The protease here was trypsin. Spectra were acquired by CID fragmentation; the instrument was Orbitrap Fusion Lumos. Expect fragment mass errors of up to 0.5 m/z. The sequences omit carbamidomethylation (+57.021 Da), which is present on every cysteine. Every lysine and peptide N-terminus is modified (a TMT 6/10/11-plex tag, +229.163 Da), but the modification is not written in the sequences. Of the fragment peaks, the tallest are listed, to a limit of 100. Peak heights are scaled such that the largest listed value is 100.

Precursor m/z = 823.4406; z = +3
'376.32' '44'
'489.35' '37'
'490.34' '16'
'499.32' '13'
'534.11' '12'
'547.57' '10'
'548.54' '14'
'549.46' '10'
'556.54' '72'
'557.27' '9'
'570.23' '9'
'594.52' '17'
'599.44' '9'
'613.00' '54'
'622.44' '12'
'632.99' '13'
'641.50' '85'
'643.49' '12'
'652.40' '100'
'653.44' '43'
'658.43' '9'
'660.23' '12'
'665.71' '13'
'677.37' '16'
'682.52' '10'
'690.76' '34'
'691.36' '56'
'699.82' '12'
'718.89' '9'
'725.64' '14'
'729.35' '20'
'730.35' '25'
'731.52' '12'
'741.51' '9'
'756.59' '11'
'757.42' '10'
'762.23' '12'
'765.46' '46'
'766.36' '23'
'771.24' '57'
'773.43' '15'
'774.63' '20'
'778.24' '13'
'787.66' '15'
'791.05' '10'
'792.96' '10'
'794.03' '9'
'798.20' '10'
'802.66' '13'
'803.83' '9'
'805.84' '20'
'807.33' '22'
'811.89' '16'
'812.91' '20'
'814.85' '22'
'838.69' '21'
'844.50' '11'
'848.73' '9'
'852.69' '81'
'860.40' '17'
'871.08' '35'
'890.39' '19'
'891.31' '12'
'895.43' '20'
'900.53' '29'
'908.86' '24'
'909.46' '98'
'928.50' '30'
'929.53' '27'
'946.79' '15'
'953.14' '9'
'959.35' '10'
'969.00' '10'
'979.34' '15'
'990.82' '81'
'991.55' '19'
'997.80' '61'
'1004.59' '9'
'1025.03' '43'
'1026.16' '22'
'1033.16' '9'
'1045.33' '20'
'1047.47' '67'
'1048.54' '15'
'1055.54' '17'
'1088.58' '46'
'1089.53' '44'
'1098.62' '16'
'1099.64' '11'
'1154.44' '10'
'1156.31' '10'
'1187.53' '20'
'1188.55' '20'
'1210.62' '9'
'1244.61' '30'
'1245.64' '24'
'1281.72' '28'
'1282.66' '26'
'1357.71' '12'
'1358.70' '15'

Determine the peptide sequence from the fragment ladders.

Precursor m/z = 823.4406, charge = 3+, neutral mass = 2467.300 Da.

y ladder, starting at 19.018 for water plus a proton, read from the C-terminus:
y1 376.32: +357.30 = K(+229.16)
y2 489.35: +113.03 = L/I
y3 652.40: +163.05 = Y
y4 765.46: +113.06 = L/I
y5 928.50: +163.04 = Y
y6 1088.58: +160.08 = C(+57.02)
y7 1187.53: +98.95 = V
y8 1244.61: +57.08 = G
y9 1357.71: +113.10 = L/I
What remains between the final y ion and the whole peptide (MH+)? 1110.60 = a gap that this step does not resolve

Stepping through the b ions from the N-terminus, beginning from a proton (1.007):
b(n) 660.23: +659.22 = a gap that this step does not resolve
b(n) 773.43: +113.20 = L/I
b(n) 860.40: +86.97 = S
b(n) 1281.72: +421.32 = a gap that this step does not resolve

Given the precursor mass, the b ion at 860.40 and the y ion at 1357.71 break bonds that are 251.20 apart: possibly H + N (order not shown)

These singly charged ions give only part of the sequence: <659.22>LS<251.20>LGVCYLYLK. Each L may be isoleucine.

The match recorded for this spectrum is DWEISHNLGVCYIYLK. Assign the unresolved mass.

- (tmt)-DWE: calculated 659.312, observed 659.22
- HN: calculated 251.102, observed 251.20
Calculated mass 2467.298 Da; observed 2467.300 Da.

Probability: 0.99
Fragment ions: 376.32 [y1] | 489.35 [y2] | 490.34 [y2 13C] | 499.32 [b6(2+)] | 556.54 [b7(2+)] | 613.00 [b8(2+)] | 641.50 [b9(2+)] | 652.40 [y3] | 653.44 [y3 13C] | 660.23 [b3] | 690.76 [b10(2+)] | 765.46 [y4] | 766.36 [y4 13C] | 771.24 [b11(2+)] | 773.43 [b4] | 848.73 [y12(2+)] | 852.69 [b12(2+)] | 860.40 [b5] | 908.86 [b13(2+)] | 928.50 [y5] | 990.82 [b14(2+)] | 1047.47 [b15(2+)] | 1088.58 [y6] | 1187.53 [y7] | 1244.61 [y8] | 1245.64 [y8 13C] | 1281.72 [b9] | 1282.66 [b9 13C] | 1357.71 [y9]